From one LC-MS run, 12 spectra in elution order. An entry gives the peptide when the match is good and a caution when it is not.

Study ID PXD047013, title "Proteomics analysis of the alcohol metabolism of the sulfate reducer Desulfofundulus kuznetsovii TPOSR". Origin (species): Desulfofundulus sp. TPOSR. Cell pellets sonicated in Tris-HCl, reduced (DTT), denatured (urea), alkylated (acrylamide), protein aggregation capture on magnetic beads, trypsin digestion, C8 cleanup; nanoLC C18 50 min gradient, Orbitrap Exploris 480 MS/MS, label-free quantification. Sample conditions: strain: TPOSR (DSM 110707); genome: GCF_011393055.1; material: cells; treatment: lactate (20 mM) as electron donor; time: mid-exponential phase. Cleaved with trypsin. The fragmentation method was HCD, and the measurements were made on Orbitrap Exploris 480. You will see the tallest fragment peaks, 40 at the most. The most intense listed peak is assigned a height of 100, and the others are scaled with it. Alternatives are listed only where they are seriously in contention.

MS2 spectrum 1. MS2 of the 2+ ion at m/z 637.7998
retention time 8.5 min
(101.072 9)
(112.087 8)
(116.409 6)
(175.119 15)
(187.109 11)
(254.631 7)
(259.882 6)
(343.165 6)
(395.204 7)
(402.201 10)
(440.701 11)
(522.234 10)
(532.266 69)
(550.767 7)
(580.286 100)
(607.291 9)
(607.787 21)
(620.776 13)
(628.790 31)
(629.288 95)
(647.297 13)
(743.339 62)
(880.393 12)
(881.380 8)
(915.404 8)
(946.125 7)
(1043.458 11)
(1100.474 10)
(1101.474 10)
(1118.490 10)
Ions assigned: 175.12 (y1 +R), 395.20 (y3 +YG), 532.27 (y4 +H), 647.30 (y5 +D), 402.20 (y6++ +R), 580.29 (y9++ +VQE), 343.17 (b3 +DVQ), 743.34 (b6 +ERD), 880.39 (b7 +H), 440.70 (b7++), 1043.46 (b8 +Y), 522.23 (b8++), 1100.47 (b9 +G), 915.40 (y7-NH3), 187.11 (a2), 628.79 (precursor-H2O++), 629.29 (precursor-NH3++), 101.07 (imm. Q), 112.09 (imm. R-NH3), 1101.47 (b9 13C)
Matches:
* DVQERDHYGR | firm
Theoretical neutral mass: 1273.5800 Da
Precursor mass error: +4.0 ppm

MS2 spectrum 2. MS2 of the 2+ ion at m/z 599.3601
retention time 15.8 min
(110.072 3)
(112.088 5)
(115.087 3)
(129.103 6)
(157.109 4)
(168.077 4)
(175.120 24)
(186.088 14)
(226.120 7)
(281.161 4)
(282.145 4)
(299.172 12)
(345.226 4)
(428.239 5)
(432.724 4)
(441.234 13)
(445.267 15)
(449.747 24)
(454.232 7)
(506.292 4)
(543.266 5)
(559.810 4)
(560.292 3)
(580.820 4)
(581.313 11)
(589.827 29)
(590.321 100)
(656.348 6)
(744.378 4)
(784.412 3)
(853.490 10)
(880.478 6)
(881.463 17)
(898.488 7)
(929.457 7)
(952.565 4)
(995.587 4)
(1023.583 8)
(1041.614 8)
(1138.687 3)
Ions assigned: 175.12 (y1 +R), 345.23 (y3 +VA), 1041.61 (y10), 853.49 (b8), 952.57 (b9 +V), 1023.58 (b10 +A), 157.11 (y1-H2O), 112.09 (imm. R-NH3)
Matches:
* RLVQVAGEVAR | good
Theoretical neutral mass: 1196.6990 Da
Precursor mass error: +5.6 ppm

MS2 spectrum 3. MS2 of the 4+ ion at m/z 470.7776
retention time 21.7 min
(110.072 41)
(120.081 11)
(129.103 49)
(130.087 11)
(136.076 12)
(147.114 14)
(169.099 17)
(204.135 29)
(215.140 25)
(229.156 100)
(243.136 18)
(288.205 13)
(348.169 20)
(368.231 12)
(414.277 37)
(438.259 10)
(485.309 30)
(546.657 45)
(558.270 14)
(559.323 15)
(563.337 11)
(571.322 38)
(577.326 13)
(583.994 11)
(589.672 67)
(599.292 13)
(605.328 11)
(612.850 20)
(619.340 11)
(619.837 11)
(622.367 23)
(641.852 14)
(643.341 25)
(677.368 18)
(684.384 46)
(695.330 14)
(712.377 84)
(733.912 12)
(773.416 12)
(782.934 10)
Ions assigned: 147.11 (y1 +K), 204.14 (y2 +G), 414.28 (y4 +PI), 485.31 (y5 +A), 622.37 (y6 +H), 368.23 (y7++ +I), 546.66 (y15+++), 589.67 (y16+++ +E), 243.14 (b2 +IE), 733.91 (b13++), 129.10 (y1-H2O), 130.09 (y1-NH3), 215.14 (a2), 110.07 (imm. H), 136.08 (imm. Y)
Matches:
* IEYRVDKAGIIHAPIGK | firm
Theoretical neutral mass: 1879.0680 Da
Precursor mass error: +7.1 ppm

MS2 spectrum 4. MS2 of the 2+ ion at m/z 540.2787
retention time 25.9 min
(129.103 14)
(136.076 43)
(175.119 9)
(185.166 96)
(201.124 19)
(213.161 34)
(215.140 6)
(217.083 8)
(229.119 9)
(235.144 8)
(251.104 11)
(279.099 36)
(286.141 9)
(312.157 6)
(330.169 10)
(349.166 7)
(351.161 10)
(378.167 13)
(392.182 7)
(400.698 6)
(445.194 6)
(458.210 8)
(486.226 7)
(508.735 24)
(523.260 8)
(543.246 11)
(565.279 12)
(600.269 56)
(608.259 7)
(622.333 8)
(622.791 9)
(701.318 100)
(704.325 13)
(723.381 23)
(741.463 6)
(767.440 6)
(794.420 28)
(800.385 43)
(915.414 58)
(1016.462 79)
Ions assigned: 175.12 (y1 +R), 523.26 (y4 +NFS), 622.33 (y5 +V), 723.38 (y6 +T), 794.42 (y7 +A), 286.14 (b3 +DGL)
Matches:
* DGLATVNFSR | good
Theoretical neutral mass: 1078.5407 Da
Precursor mass error: +2.0 ppm

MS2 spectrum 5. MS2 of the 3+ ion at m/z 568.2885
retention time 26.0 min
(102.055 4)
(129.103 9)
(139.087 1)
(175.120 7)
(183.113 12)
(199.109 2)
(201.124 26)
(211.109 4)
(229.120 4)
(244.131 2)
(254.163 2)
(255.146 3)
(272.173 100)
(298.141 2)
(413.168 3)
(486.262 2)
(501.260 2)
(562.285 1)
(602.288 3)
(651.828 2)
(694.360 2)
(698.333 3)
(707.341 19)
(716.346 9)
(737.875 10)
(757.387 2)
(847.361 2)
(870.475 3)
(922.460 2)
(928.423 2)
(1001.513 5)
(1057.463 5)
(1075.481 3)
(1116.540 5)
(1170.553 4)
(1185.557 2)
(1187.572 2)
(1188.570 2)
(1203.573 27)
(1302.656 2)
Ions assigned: 175.12 (y1 +R), 272.17 (y2 +P), 694.36 (y11++), 737.88 (y12++ +S), 229.12 (b2 +EV), 1075.48 (b9), 1188.57 (b10 +L), 716.35 (b12++ +KD), 254.16 (y2-H2O), 255.15 (y2-NH3), 211.11 (b2-H2O), 298.14 (b3-H2O), 413.17 (b4-H2O), 928.42 (b8-H2O), 1057.46 (b9-H2O), 1170.55 (b10-H2O), 707.34 (b12-H2O++), 102.06 (a1), 201.12 (a2), 562.29 (precursor-H2O+++), 244.13 (int(KD)), 486.26 (int(DELK))
Matches:
* EVSDMLRDELKDPR | good
Theoretical neutral mass: 1701.8356 Da
Precursor mass error: +4.7 ppm

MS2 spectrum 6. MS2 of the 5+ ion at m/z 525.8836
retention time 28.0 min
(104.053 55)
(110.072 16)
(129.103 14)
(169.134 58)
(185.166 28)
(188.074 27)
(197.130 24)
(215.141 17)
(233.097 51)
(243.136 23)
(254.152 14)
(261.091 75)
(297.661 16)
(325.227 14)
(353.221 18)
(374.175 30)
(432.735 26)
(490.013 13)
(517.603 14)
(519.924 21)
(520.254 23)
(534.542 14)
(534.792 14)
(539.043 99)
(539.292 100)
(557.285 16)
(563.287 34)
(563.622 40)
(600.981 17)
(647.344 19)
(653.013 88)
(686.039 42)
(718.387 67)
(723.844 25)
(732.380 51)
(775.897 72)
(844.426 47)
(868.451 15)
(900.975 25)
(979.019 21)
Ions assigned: 297.66 (y5++), 732.38 (y13++), 775.90 (y14++ +S), 517.60 (y14+++), 844.43 (y15++ +H), 563.29 (y15+++), 900.98 (y16++ +I), 600.98 (y16+++), 979.02 (y18++ +GV), 653.01 (y18+++), 686.04 (y19+++ +V), 718.39 (y20+++ +P), 261.09 (b2 +ME), 374.18 (b3 +L), 233.10 (a2), 169.13 (int(VP-CO)), 197.13 (int(VP)), 215.14 (int(EL-CO)), 243.14 (int(EL)), 254.15 (int(PVG)), 353.22 (int(VPVG)), 104.05 (imm. M), 110.07 (imm. H), 563.62 (y15+++ 13C)
Matches:
* MELVPVGVIHSPYRVPGEAPHQGR | good
Theoretical neutral mass: 2624.3646 Da
Precursor mass error: +6.5 ppm

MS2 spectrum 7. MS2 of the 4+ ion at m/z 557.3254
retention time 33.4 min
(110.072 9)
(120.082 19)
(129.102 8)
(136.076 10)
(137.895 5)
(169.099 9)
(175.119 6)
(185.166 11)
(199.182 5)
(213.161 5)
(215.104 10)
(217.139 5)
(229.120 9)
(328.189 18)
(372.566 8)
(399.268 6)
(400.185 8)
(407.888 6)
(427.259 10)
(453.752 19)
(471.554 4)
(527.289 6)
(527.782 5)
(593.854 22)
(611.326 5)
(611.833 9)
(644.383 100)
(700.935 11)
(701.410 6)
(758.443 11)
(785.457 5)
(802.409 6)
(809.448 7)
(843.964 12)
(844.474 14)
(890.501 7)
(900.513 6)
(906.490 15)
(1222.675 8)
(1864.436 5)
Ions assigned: 175.12 (y1 +R), 372.57 (y9+++), 593.85 (y10++ +A), 644.38 (y11++ +T), 700.94 (y12++ +I), 758.44 (y13++ +D), 843.96 (y15++ +GN), 900.51 (y16++ +L), 215.10 (b2 +VD), 328.19 (b3 +L), 427.26 (b4 +V), 169.10 (int(AP)), 185.17 (int(LV-CO)), 213.16 (int(LV)), 229.12 (int(DL)), 400.19 (int(LGND)), 120.08 (imm. F)
Matches:
* VDLVLGNDITAPVAIKEFRR | firm
Theoretical neutral mass: 2225.2532 Da
Precursor mass error: +8.7 ppm

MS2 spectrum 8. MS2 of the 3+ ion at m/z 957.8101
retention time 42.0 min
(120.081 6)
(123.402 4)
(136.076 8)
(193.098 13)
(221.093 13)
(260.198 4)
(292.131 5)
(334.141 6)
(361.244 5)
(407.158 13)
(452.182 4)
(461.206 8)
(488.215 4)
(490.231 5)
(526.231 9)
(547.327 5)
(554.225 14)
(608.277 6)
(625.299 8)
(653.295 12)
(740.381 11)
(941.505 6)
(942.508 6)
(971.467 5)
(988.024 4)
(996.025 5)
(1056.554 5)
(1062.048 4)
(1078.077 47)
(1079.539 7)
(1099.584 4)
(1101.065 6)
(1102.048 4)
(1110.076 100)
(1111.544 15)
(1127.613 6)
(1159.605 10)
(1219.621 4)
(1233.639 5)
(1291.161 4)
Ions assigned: 260.20 (y2 +IK), 361.24 (y3 +T), 547.33 (y4 +W), 996.03 (y18++), 1110.08 (y20++ +PM), 1159.61 (y21++ +V), 221.09 (b2 +GY), 292.13 (b3 +A), 407.16 (b4 +D), 554.23 (b5 +F), 653.30 (b6 +V), 1101.07 (y20-H2O++), 193.10 (a2), 526.23 (a5), 625.30 (a6), 334.14 (int(ADF)), 120.08 (imm. F), 136.08 (imm. Y)
Matches:
* GYADFVPMGASTIPLRGSEDIM[Oxidation]WTIK | fair
* GYADFVPM[Oxidation]GASTIPLRGSEDIMWTIK | speculative
The doubt is over which residue is modified.

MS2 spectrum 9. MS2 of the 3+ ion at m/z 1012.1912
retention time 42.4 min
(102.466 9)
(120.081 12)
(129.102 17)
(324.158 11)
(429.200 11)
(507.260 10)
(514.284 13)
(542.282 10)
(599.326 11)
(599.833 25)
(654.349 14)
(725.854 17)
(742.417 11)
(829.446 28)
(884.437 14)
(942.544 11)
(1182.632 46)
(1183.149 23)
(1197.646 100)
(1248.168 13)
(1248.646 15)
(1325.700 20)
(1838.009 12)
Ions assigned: 742.42 (y6), 829.45 (y7 +S), 942.54 (y8 +I), 1197.65 (y11 +PGT), 599.33 (y11++), 1325.70 (y12 +Q), 507.26 (b5), 542.28 (y10-NH3++), 654.35 (y12-H2O++), 324.16 (int(PPE)), 120.08 (imm. F)
Matches:
* GSFKSPPEVGTTNFFIQPGTISPEDLIR | tentative

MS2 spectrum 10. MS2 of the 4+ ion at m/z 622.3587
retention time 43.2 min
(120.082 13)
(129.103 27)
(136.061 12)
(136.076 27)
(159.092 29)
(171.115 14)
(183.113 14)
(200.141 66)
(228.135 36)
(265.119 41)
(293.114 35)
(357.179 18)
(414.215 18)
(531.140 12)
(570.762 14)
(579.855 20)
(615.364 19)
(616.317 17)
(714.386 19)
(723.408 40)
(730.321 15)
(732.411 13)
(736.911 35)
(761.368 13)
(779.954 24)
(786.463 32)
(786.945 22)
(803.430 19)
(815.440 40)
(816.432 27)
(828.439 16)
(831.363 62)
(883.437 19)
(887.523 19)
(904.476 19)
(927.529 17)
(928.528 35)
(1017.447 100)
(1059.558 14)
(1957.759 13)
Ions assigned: 887.52 (y9), 579.86 (y12++ +GTI), 615.36 (y13++ +A), 723.41 (y15++ +DT), 779.95 (y16++ +I), 815.44 (b7), 928.53 (b8 +I), 129.10 (y1-H2O), 714.39 (y15-H2O++), 228.14 (b4-NH3++)
Matches:
* KVIMIDDIIDTAGTITQGAAALKK | good
Theoretical neutral mass: 2485.3826 Da
Precursor mass error: +9.3 ppm

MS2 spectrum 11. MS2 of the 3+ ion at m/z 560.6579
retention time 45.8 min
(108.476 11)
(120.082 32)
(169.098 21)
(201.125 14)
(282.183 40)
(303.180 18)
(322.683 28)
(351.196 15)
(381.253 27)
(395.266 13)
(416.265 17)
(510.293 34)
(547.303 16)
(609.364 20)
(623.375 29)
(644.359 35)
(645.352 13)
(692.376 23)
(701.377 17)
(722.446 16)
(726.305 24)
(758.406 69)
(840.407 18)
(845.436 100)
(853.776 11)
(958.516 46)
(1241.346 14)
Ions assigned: 303.18 (y3 +AGR), 416.27 (y4 +L), 547.30 (y5 +M), 644.36 (y6 +P), 322.68 (y6++), 701.38 (y7 +G), 351.20 (y7++), 758.41 (y8 +G), 845.44 (y9 +S), 958.52 (y10 +I), 510.29 (b5), 623.38 (b6 +I), 722.45 (b7 +V), 201.13 (a2), 169.10 (int(PA)), 282.18 (int(IPA)), 381.25 (int(PAIV)), 395.27 (int(IPAI))
Matches:
* LDIPAIVISGGPMLAGR | firm
Theoretical neutral mass: 1678.9440 Da
Precursor mass error: +4.7 ppm

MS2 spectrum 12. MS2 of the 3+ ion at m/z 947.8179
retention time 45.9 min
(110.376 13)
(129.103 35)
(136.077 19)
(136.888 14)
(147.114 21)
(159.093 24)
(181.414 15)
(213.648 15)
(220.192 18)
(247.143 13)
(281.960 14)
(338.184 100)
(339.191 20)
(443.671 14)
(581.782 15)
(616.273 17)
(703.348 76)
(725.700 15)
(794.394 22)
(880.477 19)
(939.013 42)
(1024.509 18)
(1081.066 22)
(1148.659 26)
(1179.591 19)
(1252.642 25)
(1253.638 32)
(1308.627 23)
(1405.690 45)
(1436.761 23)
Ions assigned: 338.18 (y2 +YR), 794.39 (y6), 1308.63 (y10), 1405.69 (y11 +P), 703.35 (y11++), 1436.76 (b12), 1024.51 (b17++), 1081.07 (b18++ +L), 1252.64 (b21++ +IDD), 136.08 (imm. Y), 159.09 (imm. W)
Matches:
* IGWEKFFEKTGIPFTEHLIDDYR | tentative